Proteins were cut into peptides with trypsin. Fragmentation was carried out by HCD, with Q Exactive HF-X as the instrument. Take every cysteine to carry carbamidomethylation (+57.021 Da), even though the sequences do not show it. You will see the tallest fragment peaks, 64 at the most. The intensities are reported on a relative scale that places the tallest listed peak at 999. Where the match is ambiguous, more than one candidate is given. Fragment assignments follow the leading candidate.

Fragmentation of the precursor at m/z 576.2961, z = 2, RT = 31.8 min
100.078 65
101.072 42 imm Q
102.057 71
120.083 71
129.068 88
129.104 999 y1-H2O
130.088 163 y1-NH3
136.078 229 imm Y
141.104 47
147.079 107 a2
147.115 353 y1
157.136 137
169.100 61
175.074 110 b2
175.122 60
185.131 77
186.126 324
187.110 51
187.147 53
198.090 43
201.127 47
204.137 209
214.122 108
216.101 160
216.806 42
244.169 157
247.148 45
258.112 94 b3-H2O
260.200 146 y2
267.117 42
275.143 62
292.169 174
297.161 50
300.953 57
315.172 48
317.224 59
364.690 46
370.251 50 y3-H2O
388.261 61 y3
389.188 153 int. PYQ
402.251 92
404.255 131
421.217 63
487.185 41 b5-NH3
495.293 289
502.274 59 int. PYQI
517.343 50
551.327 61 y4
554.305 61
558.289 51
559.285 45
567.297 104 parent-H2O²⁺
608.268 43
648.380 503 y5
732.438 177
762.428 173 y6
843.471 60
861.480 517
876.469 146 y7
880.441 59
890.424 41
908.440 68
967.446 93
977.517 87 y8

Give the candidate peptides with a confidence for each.
SSTNNPYQIK
Conf.: 99%
Apparently also in the isolation window: YKESQLSIGK/2 at m/z 576.82, with 204.137 [y2], 292.169 [b2], 317.224 [y3], 404.255 [y4], 421.217 [b3], 517.343 [y5], 732.438 [y7], 861.480 [y8]